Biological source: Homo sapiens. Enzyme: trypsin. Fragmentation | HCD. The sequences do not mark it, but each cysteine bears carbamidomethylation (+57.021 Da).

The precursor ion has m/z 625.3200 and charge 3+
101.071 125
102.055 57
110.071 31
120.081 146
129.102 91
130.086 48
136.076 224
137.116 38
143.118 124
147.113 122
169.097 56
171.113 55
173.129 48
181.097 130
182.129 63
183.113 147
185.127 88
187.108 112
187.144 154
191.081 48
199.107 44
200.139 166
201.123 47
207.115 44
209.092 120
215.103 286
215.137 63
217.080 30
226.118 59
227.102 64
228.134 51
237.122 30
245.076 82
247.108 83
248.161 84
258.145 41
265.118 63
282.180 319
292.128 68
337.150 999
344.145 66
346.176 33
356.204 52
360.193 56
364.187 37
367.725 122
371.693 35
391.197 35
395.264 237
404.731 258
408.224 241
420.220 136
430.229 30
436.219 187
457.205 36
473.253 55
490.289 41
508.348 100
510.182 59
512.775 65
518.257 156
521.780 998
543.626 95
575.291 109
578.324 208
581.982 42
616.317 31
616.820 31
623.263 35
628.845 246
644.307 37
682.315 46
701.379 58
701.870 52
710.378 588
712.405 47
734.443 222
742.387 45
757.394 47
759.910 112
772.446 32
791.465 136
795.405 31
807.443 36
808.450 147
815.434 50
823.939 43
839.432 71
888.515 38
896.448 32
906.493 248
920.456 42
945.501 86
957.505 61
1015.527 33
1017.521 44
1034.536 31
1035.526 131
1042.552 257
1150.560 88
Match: EPQVYTLPPSRDELTK as its M+1 isotope (probable)
Mods: none; Molecular formula: C83H133N21O28; Share of listed intensity explained: 52%; Neutral mass: 1872.938 Da (M+1 peak); Order not shown by the fragments: P9-D12, E13-L14
What each peak is: [(101.071, "immonium Q"), (102.055, "a1"), (129.102, "y1-H2O"), (130.086, "y1-NH3"), (136.076, "immonium Y"), (147.113, "y1"), (187.144, "int TL-CO"), (199.107, "a2"), (200.139, "int QV-CO"), (209.092, "b2-H2O"), (215.137, "int TL"), (217.080, "int DE-CO"), (226.118, "int PQ"), (227.102, "b2"), (228.134, "int QV"), (237.122, "int YT-CO"), (245.076, "int DE"), (247.108, "int YT-H2O"), (248.161, "y2"), (265.118, "int YT"), (337.150, "b3-H2O"), (346.176, "int VYT-H2O"), (364.187, "int VYT"), (391.197, "int QVY"), (436.219, "b4-H2O"), (473.253, "y8^2"), (490.289, "y4"), (512.775, "y9-H2O^2"), (521.780, "y9^2"), (578.324, "y10^2"), (581.982, "y15^3"), (628.845, "y11^2"), (682.315, "int PPSRDE"), (701.870, "y12-NH3^2"), (710.378, "y12^2"), (759.910, "y13^2"), (815.434, "y14-NH3^2"), (823.939, "y14^2"), (945.501, "y8"), (1042.552, "y9")]